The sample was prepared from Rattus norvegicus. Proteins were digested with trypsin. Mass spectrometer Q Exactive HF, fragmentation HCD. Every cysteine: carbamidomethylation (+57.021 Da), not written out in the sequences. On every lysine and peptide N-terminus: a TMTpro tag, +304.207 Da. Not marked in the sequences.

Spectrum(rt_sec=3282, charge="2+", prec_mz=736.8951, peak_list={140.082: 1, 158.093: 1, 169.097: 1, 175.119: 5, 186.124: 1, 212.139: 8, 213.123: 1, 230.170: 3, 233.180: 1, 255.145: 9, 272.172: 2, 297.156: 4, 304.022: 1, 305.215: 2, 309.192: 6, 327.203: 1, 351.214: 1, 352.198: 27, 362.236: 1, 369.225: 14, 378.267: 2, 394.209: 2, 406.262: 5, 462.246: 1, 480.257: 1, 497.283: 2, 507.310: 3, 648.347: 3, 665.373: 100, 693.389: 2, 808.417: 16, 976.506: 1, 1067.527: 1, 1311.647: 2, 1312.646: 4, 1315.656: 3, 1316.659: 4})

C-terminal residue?
Arginine, written R.

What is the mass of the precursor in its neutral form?
Computed: 1471.776 Da. Method: (m/z − 1.00728) × 2.

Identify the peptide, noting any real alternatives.
TTWDPAQPPR
Reliability: almost certain

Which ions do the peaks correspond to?
y6+ = 665.373, y3-NH3+ = 352.198, b4+ = 808.417, y3+ = 369.225, y2-NH3+ = 255.145, y1+ = 175.119, b1+ = 406.262, internal PAQ = 297.156, y6-NH3+ = 648.347, b2+ = 507.310, internal PAQP = 394.209, intact tag = 305.215, y2+ = 272.172, y4+ = 497.283, b3+ = 693.389, a1+ = 378.267, y3-H2O+ = 351.214, b6+ = 976.506, internal PA = 169.097, y4-NH3+ = 480.257, y9+ = 1067.527, y1-NH3+ = 158.093

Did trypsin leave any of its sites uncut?
There are none.

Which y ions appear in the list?
y1, y2, y3, y4, y6 and y9.

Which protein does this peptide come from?
Cytochrome P450 2D1 (Cyp2d1, P10633), residues 263 to 272 (not unique: other genes encoding it, 2).